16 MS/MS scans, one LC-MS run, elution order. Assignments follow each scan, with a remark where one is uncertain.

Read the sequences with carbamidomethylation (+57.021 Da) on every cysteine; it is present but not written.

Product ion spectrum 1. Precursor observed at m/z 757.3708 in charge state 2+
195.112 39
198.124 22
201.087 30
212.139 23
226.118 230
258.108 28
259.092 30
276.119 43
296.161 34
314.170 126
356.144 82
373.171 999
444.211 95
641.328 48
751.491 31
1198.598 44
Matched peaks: nothing assigned
Peptide: no confident match

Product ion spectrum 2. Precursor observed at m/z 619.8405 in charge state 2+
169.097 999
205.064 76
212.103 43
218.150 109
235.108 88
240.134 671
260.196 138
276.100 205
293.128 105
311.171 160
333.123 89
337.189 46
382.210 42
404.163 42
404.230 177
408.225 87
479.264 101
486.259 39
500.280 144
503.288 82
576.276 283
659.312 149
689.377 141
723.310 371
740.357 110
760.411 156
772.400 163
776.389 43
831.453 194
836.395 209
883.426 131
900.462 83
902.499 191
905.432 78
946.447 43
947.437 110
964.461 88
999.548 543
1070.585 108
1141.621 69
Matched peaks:
169.097 → b2
240.134 → b3
999.548 → y10
831.453 → y8
902.499 → y9
311.171 → internal AAPA
760.411 → y7
500.280 → y10++
689.377 → y6
260.196 → y2
1070.585 → y11
479.264 → b6
408.225 → b5
503.288 → y4
1141.621 → y12
337.189 → b4
486.259 → y4-NH3
Peptide: PAAPAAASVQDIK
Estimated confidence: 99%
Matched intensity: 58%
Backbone bonds with an ion: 9 of 12
Order not fixed by the main ion series: S8-V9, Q10-D11, I12-K13

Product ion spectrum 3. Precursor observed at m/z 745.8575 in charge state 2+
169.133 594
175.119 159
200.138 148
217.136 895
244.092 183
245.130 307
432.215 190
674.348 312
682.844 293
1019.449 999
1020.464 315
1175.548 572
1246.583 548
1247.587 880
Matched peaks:
1019.449 → y9
217.136 → a2
1175.548 → y11
1246.583 → y12
674.348 → y6
245.130 → b2
432.215 → y4
175.119 → y1
Peptide: IMAGVDTEIEGEAR
Estimated confidence: 90%
Matched intensity: 62%
Backbone bonds with an ion: 6 of 13
Order not fixed by the main ion series: I1-M2, G4-V5, D6-E8, I9-E10, G11-A13

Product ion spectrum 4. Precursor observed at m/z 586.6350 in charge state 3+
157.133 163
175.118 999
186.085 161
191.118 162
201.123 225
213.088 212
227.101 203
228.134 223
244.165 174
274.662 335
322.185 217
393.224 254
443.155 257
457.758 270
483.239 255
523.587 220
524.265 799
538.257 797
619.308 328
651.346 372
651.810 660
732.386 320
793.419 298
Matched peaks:
175.118 → y1
524.265 → b5
538.257 → y4
651.346 → y5
793.419 → y7
393.224 → b4
201.123 → internal LS
322.185 → y2
186.085 → internal QG
Peptide: HVGVMPSQGAAALSEFR as its M+1 isotope
Estimated confidence: 90%
Matched intensity: 52%
Backbone bonds with an ion: 7 of 16
Order not fixed by the main ion series: H1-V4, P6-A10, S14-E15

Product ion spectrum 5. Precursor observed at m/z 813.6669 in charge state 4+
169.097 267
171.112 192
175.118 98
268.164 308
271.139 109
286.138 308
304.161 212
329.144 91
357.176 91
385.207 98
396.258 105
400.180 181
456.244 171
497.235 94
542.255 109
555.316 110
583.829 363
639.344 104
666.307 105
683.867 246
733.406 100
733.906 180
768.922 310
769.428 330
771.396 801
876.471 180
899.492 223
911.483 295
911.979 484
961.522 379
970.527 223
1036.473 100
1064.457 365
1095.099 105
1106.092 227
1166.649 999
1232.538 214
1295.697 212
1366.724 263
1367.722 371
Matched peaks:
1166.649 → y11
771.396 → y7
911.979 → y18++ isotope
1367.722 → y13 isotope
1064.457 → b12
583.829 → y11++
769.428 → y15++ isotope
768.922 → y15++
286.138 → internal VAD
268.164 → internal PAV
911.483 → y18++
169.097 → internal PA
1366.724 → y13
683.867 → y13++
899.492 → y8
970.527 → y9
1232.538 → b14
304.161 → y2
1295.697 → y12
171.112 → internal AV
400.180 → b4
456.244 → y13+++
271.139 → b3
542.255 → b6
396.258 → internal PVAK
639.344 → y12-H2O++
733.406 → y14++
175.118 → y1
385.207 → internal VVAD
357.176 → internal ADVA
329.144 → internal AQE
Peptide: AAQEAAATAGAEPAVVADVAVAEPVAKPAAVEER, carrying a sodium ion in place of a proton (+21.982 Da) at an undetermined site
Estimated confidence: 40%

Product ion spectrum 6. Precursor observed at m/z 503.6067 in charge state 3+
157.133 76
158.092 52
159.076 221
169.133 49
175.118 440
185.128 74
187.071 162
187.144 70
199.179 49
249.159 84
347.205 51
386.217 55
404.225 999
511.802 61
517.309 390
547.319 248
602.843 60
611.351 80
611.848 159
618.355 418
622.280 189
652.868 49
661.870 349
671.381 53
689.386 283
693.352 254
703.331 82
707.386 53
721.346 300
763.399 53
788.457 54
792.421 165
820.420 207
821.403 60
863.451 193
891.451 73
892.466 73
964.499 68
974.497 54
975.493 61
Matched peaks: nothing assigned
Peptide: no peptide assigned

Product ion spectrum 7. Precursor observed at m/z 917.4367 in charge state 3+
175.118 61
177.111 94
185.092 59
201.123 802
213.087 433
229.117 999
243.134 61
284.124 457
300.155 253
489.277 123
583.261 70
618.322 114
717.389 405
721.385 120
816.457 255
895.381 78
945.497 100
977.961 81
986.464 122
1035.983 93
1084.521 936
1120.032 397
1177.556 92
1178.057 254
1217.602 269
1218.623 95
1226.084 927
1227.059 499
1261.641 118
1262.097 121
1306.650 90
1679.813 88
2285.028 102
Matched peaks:
229.117 → b2
1084.521 → y20++
1226.084 → y23++
201.123 → a2
284.124 → internal APD
213.087 → internal PD
717.389 → y6
1120.032 → y21++
1217.602 → y11
816.457 → y7
1178.057 → y22++ isotope
300.155 → b3
489.277 → y4
986.464 → y18++
618.322 → y5
945.497 → y8
1035.983 → y19++
1177.556 → y22++
977.961 → y18-NH3++
175.118 → y1
185.092 → internal PD-CO
Peptide: DLAPDAPVTTQVSTDSNAEVVENSLR and a sodium ion in place of a proton (+21.982 Da), position not fixed by the fragments
Estimated confidence: 90%

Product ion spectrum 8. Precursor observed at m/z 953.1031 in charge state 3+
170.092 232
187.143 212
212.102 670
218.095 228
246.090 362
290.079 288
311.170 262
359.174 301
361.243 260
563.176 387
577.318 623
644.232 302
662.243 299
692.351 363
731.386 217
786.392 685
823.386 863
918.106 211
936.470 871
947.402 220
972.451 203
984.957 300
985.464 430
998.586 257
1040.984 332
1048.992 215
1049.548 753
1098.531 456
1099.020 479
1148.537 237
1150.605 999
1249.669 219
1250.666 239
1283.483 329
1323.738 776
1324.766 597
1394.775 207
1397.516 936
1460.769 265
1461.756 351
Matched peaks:
1150.605 → y10
1397.516 → b13
936.470 → y8
823.386 → y7
1049.548 → y9
212.102 → internal NP
577.318 → y5
1098.531 → y20++
985.464 → y18++ isotope
563.176 → b5
692.351 → y6
1283.483 → b12
644.232 → b6-H2O
984.957 → y18++
662.243 → b6
290.079 → internal CE
1460.769 → y13
311.170 → internal PNV
361.243 → y3
1250.666 → y11 isotope
1249.669 → y11
1048.992 → y19++
Peptide: DGTCEVVQGDAENPNVTLIMDSETLK, carrying a sodium ion in place of a proton (+21.982 Da) at an undetermined site
Estimated confidence: 90%

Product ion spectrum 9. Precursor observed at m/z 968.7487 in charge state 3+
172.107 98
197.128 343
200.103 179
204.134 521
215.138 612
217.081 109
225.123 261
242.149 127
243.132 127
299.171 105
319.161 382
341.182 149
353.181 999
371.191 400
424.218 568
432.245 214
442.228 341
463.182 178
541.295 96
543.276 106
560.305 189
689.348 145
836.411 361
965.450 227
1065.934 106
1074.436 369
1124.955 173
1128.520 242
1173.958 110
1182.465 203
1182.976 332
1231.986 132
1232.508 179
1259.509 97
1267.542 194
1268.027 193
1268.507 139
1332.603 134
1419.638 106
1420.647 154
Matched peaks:
353.181 → b3-H2O
215.138 → a2
424.218 → b4-H2O
204.134 → y2
371.191 → b3
319.161 → y3
1074.436 → y18++
836.411 → y7
442.228 → b4
1182.976 → y20++ isotope
225.123 → b2-H2O
1128.520 → y9
965.450 → y8
432.245 → y4
1182.465 → y20++
1267.542 → y22++
560.305 → y5
200.103 → internal QA
1124.955 → y19++
1420.647 → y12 isotope
689.348 → y6
1332.603 → y11
1231.986 → y21++
243.132 → b2
242.149 → internal IQ
1173.958 → y20-NH3++
217.081 → internal DT
1065.934 → y18-NH3++
543.276 → y5-NH3
1419.638 → y12
299.171 → internal QAV
172.107 → internal QA-CO
541.295 → b5
Peptide: EIQAVDTPSYDEDSGFYEFEQLDGK plus a sodium ion in place of a proton (+21.982 Da), site not determined
Estimated confidence: 90%

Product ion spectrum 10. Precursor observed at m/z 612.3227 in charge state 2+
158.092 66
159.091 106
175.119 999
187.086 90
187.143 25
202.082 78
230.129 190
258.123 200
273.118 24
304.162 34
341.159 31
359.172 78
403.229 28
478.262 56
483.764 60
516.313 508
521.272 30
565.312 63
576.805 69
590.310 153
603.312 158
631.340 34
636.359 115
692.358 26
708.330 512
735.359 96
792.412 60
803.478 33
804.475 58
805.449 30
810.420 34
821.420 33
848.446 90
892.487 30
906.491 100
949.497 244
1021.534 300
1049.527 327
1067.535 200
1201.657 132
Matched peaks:
175.119 → y1
708.330 → b6
516.313 → y4
1049.527 → b9
1021.534 → a9
949.497 → y8-NH3
258.123 → b2
230.129 → a2
603.312 → p-H2O++
159.091 → Imm-W
735.359 → y6-NH3
848.446 → y7-NH3
359.172 → b3
576.805 → y9++
158.092 → y1-NH3
483.764 → y8++
304.162 → y2
821.420 → b7
341.159 → b3-H2O
403.229 → y3
Peptide: AWTLVDIVER with a sodium ion in place of a proton (+21.982 Da) (unlocalised)
Estimated confidence: 90%

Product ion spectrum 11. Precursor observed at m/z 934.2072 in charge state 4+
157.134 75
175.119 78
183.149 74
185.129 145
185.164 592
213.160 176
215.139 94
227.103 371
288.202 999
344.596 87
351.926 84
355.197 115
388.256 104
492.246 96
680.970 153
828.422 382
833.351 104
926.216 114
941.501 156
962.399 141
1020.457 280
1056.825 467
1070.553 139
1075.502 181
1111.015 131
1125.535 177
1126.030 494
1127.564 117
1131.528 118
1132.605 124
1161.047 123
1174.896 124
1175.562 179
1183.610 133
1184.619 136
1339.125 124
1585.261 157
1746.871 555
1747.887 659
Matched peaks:
288.202 → y2
185.164 → a2
1020.457 → y17++
1075.502 → y9
1125.535 → y19++
213.160 → b2
962.399 → y8
1161.047 → y20++
355.197 → internal PEK
833.351 → y7
492.246 → internal PPAPE
175.119 → y1
Peptide: LVPEKPPAPEPEEAPLPQNFDDILLEDDEADLR with a sodium ion in place of a proton (+21.982 Da); the site is not settled
Estimated confidence: 40%

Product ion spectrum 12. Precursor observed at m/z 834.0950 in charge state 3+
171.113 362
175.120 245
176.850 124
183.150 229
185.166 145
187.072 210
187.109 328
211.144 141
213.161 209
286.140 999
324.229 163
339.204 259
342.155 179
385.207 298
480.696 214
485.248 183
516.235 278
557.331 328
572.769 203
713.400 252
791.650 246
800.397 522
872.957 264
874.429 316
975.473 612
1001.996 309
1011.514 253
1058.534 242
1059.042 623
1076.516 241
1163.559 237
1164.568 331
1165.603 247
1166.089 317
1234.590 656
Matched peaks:
286.140 → b3
171.113 → b2
557.331 → y5
1001.996 → y17++
385.207 → b4
516.235 → b9++
1165.603 → y20++
1058.534 → y18++
1076.516 → b19-H2O++
572.769 → b10++
Peptide: GIDVLEMHNLLTETIQNPEALK + a sodium ion in place of a proton (+21.982 Da) (site open)
Estimated confidence: 40%

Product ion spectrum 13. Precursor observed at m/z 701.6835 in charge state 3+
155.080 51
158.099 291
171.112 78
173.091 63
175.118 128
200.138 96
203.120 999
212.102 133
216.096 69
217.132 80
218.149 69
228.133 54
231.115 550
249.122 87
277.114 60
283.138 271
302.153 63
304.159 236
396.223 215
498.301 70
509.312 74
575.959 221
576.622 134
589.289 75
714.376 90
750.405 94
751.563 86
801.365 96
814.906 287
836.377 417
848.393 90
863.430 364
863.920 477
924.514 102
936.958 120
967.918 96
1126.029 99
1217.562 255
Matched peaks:
203.120 → a2
231.115 → b2
863.430 → y17++
814.906 → y16++
283.138 → internal PGGA
1217.562 → y11
575.959 → y17+++
396.223 → internal PGGAL
212.102 → internal PGG
936.958 → y18++
200.138 → y2-H2O
750.405 → y7
171.112 → internal IG
589.289 → b6
218.149 → y2
228.133 → internal LN
155.080 → internal PG
Peptide: MVFPGGALIGCDLGTLNFAK plus a sodium ion in place of a proton (+21.982 Da), site not determined
Estimated confidence: 40%

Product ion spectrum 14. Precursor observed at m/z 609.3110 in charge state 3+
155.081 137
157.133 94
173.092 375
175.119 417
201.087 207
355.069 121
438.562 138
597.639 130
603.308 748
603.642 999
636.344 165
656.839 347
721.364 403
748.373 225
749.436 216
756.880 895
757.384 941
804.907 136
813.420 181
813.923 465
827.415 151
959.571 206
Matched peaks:
603.642 → p-NH3+++
757.384 → y13++ isotope
756.880 → y13++
603.308 → p-H2O+++
175.119 → y1
721.364 → y12++
173.092 → a2
748.373 → y13-NH3++
749.436 → y6
201.087 → b2
959.571 → y8
813.420 → y14++
636.344 → y5
804.907 → y14-NH3++
Peptide: EAIAEAMIPLIGQLYR and a calcium ion in place of two protons (+37.947 Da), position not fixed by the fragments
Estimated confidence: 40%

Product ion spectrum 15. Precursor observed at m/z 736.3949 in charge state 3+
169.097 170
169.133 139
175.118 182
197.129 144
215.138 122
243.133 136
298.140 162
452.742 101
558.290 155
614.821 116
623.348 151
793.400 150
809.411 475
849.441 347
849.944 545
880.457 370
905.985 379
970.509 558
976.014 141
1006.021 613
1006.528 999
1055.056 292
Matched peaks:
1006.528 → y18++ isotope
1006.021 → y18++
970.509 → y17++
849.944 → y15++ isotope
809.411 → y7
905.985 → y16++
880.457 → y8
849.441 → y15++
175.118 → y1
169.097 → internal PA
298.140 → internal PAE
623.348 → y5
197.129 → b2
169.133 → a2
243.133 → internal EL
215.138 → internal EL-CO
Peptide: VPAELLENLVNLAGETSIFR with a sodium ion in place of a proton (+21.982 Da); the site is not settled
Estimated confidence: 40%

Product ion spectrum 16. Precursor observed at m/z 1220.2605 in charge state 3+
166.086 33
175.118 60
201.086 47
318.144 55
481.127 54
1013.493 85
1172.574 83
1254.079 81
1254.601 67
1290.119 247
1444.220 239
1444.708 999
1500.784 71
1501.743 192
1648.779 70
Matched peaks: nothing assigned
Peptide: no confident match

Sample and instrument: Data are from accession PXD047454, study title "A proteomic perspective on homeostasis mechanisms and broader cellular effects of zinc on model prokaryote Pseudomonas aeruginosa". Sample: Pseudomonas aeruginosa PAO1. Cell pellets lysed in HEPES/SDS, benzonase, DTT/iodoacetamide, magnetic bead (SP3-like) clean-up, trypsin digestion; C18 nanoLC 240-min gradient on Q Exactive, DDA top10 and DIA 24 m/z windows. Recorded for this sample: material: cells; medium: M9 minimal medium; time: 16 h (mid-log phase). Digested with trypsin. The instrument used was Q Exactive.